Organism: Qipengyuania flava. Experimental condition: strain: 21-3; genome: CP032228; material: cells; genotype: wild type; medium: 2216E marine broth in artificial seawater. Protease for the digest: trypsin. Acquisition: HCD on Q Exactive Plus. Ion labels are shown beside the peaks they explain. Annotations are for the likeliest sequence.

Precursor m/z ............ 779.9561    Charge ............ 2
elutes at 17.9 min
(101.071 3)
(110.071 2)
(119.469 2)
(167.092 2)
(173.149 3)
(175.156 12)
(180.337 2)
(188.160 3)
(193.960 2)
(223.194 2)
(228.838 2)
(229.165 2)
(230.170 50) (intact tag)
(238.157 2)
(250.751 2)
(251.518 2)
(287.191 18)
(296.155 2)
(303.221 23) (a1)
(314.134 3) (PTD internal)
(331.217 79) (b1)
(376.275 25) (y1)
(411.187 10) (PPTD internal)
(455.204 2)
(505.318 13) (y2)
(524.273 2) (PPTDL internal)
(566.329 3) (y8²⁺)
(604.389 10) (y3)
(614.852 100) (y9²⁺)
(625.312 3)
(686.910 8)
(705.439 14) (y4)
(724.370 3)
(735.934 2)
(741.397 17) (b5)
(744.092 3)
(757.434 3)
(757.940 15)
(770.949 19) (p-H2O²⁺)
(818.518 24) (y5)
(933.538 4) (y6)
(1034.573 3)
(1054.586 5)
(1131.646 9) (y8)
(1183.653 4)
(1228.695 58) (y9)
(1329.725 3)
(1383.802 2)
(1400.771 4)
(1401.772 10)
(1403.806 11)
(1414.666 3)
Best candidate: (+229.16)-TPPTDLTVEK(+229.16)
Assignment confidence: high
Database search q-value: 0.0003
Organism: Qipengyuania flava
Precursor neutral mass: 1557.898 Da